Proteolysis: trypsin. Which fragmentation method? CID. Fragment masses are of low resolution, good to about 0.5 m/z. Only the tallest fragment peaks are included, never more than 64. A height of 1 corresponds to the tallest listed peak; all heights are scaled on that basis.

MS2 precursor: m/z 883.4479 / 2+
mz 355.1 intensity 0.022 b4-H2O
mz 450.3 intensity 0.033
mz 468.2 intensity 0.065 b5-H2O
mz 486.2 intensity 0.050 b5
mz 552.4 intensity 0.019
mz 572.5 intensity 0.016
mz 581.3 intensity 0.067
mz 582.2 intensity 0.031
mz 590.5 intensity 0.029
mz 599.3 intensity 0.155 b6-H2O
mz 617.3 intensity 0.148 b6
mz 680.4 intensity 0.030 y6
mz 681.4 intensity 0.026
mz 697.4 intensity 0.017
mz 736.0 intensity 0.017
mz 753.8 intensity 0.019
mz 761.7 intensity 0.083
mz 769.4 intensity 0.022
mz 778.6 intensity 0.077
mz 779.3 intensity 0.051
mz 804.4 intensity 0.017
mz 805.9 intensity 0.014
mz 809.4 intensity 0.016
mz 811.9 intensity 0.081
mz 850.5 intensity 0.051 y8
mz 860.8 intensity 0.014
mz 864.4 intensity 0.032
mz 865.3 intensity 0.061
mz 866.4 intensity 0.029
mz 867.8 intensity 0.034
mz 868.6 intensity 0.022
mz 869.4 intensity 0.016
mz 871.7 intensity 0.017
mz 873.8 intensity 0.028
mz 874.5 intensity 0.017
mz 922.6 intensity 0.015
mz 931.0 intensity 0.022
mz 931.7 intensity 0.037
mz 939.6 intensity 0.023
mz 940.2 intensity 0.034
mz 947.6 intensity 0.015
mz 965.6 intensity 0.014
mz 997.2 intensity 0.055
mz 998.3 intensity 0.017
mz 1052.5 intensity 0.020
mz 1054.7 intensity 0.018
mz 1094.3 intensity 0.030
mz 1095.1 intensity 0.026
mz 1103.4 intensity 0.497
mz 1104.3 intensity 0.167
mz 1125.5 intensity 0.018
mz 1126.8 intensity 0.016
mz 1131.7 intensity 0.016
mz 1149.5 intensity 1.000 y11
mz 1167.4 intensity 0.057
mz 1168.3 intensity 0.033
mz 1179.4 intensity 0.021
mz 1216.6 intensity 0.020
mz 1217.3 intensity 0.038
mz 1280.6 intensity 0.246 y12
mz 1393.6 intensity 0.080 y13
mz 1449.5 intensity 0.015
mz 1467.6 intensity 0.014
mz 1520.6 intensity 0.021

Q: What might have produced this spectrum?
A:
* SATILMPSDGIYEAAAR, secure, 99%

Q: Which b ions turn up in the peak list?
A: b5 and b6.

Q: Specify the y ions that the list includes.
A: y6, y8, y11, y12 and y13.

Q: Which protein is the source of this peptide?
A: procollagen-lysine 5-dioxygenase (CGI_10025850, K1Q4W6), residues 351 to 367; the same sequence is also encoded elsewhere (other genes: 6).